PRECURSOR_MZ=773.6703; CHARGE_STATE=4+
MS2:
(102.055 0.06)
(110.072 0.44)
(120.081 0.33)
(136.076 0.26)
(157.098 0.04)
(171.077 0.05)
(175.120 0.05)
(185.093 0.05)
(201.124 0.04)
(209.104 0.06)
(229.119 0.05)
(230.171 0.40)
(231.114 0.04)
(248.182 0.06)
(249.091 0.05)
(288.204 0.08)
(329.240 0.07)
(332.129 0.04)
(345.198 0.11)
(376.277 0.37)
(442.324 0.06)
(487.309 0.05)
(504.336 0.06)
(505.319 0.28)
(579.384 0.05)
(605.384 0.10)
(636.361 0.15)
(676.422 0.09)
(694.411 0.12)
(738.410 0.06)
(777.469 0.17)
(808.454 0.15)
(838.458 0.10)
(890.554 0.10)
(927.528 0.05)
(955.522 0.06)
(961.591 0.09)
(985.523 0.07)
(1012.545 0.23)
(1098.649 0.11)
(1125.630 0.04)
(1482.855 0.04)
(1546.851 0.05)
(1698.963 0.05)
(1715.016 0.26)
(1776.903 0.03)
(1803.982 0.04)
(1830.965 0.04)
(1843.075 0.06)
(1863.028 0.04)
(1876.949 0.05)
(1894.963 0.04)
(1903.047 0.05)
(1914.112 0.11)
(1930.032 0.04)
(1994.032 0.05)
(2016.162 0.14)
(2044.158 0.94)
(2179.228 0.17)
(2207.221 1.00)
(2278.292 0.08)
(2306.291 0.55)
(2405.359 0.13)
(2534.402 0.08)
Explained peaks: y(1) +K(+229.16) at 376.277, y(2) +Q at 504.336, y(3) +T at 605.384, y(4) +A at 676.422, y(5) +T at 777.469, y(6) +I at 890.554, y(7) +A at 961.591, y(8) +H at 1098.649, y(12) at 1546.851, b(1) +(+229.16)-V at 329.240, b(2) +I at 442.324, b(3) +H at 579.384, b(4) +D at 694.411, b(5) +N at 808.454, b(6) +F at 955.522, b(7) +G at 1012.545, b(8) +I at 1125.630, b(15) at 1894.963, b(16) +V at 1994.032, y(2)-NH3 at 487.309, y(12)-CH4SO at 1482.855, y(15)-CH4SO at 1803.982, y(16)-CH4SO at 1903.047, b(15)-CH4SO at 1830.965, b(15)-H2O at 1876.949, b(16)-CH4SO at 1930.032, a(6) at 927.528, Imm-H at 110.072, Imm-F at 120.081, cleaved tag at 230.171
ID: (+229.16)-VIHDNFGIVEGLM(+15.99)TTVHAITATQK(+229.16) with a sodium ion in place of a proton (+21.982 Da) (unlocalised) (prob. 90%)
Source protein: Glyceraldehyde-3-phosphate dehydrogenase (GAPDH, P04406)
Taxon: Homo sapiens

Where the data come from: Organism: Homo sapiens. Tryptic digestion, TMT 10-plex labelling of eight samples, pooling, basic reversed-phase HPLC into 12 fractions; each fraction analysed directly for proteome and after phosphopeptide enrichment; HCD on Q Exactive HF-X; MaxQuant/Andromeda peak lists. The proteins underwent trypsin digestion. The instrument was Q Exactive HF-X. Fragment m/z values are singly charged equivalents where a charge could be assigned, and as recorded otherwise.